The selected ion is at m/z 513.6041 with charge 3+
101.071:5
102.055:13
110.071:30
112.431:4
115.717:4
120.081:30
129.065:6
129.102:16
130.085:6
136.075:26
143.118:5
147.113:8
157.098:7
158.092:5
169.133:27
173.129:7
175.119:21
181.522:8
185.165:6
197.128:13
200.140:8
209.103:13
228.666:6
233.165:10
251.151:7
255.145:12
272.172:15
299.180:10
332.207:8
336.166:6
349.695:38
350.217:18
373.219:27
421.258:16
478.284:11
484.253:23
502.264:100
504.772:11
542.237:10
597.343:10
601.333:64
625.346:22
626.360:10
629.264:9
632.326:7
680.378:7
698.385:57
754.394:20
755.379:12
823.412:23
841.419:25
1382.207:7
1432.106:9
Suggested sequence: LVHAGFESPVETPR
Match confidence: 0.99
Chemical formula: C69H107N19O21
Calculated mass: 1537.7889 Da
Error: +1.0 ppm
Bond coverage: 11 of 13
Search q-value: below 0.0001
Peak annotations:
ion	m/z
y4	502.264
y5	601.333
y6	698.385
y6(2+)	349.695
Imm-F	120.081
Imm-H	110.071
y3	373.219
internal-PV-CO	169.133
b8	841.419
y4-H2O	484.253
b8-H2O	823.412
b6	625.346
y1	175.119
b7	754.394
b3	350.217
b4	421.258
y2	272.172
internal-HA	209.103
internal-PV	197.128
Imm-E	102.055
y2-NH3	255.145
b5	478.284
b3-H2O	332.207
y6-H2O	680.378
a2	185.165
internal-AG	129.065
internal-AG-CO	101.071
y1-NH3	158.092

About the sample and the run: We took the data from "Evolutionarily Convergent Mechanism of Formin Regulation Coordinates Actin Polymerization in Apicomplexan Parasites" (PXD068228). The origin of the sample is Toxoplasma gondii ME49. Sample details: strain: ME49; extract: in-gel tryptic digest. Proteolysis: trypsin. Measurements were performed with Orbitrap Eclipse as the instrument.